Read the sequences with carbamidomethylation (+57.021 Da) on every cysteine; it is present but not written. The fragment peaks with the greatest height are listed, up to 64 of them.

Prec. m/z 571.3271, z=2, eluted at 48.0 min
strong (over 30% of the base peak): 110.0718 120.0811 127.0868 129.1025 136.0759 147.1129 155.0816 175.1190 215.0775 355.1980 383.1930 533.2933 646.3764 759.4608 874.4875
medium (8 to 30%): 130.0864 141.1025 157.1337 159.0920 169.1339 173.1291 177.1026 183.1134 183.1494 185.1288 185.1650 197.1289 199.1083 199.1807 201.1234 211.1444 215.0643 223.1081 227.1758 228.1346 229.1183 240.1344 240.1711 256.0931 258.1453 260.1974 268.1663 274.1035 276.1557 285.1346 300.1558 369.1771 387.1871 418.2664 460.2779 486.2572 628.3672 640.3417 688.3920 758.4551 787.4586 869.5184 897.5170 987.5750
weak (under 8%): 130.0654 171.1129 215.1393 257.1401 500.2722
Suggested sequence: GPLSVVEAIEK [almost certain, 99%]
Precursor mass error: +0.5 ppm | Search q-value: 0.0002 | Protein match: Microtubule-actin cross-linking factor 1, isoforms 1/2/3/4/5 (MACF1, Q9UPN3) | Organism: Homo sapiens | Neutral mass: 1140.640 Da | Order not shown by the fragments: G1-P2, V6-E7, A8-I9
Ion assignments: b4 355.1980 | b2 155.0816 | a2 127.0868 | y1-H2O 129.1025 | y1 147.1129 | y8 874.4875 | y1-NH3 130.0864 | y6 688.3920 | y4 460.2779 | VEA internal 300.1558 | y2 276.1557 | y2-H2O 258.1453 | y9 987.5750 | b3 268.1663 | a3 240.1711 | y7 787.4586

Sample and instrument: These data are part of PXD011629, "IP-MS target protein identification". Experimental condition: material: SDS-PAGE gel band of immunoprecipitate; treatment: immunoprecipitation with monoclonal antibody; extract: antibody pull-down, in-gel digest. Protein cleavage by trypsin. Ions fragmented via HCD.